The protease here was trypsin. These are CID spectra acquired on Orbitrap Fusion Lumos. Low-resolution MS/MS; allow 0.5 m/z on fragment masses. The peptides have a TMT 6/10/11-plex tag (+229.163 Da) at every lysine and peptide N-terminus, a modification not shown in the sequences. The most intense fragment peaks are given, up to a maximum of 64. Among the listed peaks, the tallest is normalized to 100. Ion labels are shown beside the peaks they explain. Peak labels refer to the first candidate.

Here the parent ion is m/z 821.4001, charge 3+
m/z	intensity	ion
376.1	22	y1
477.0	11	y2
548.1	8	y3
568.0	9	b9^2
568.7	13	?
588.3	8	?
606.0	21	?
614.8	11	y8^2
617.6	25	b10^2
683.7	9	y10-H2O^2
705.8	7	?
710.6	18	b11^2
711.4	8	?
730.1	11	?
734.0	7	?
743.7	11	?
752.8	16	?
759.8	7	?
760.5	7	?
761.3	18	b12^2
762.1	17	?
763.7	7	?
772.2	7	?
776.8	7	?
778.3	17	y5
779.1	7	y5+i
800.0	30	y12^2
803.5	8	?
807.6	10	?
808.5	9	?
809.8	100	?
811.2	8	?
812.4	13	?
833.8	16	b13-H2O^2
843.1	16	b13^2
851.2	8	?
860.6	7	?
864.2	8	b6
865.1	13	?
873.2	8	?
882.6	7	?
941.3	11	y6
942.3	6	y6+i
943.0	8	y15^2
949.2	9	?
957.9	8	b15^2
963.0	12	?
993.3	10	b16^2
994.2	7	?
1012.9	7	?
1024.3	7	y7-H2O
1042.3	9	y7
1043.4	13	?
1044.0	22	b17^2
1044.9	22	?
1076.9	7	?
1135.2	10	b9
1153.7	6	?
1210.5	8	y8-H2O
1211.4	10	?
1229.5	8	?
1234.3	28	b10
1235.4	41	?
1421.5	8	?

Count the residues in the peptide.
18 residues.

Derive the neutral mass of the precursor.
2461.178 Da. Working: subtract the proton mass 1.00728 from the m/z, then multiply by 3.

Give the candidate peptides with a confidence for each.
#1 YANDNGVDGVWTYDDATK: very strong, 99%

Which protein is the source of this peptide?
Immunoglobulin G-binding protein G (spg, P06654, Streptococcus sp.), residues 329 to 346.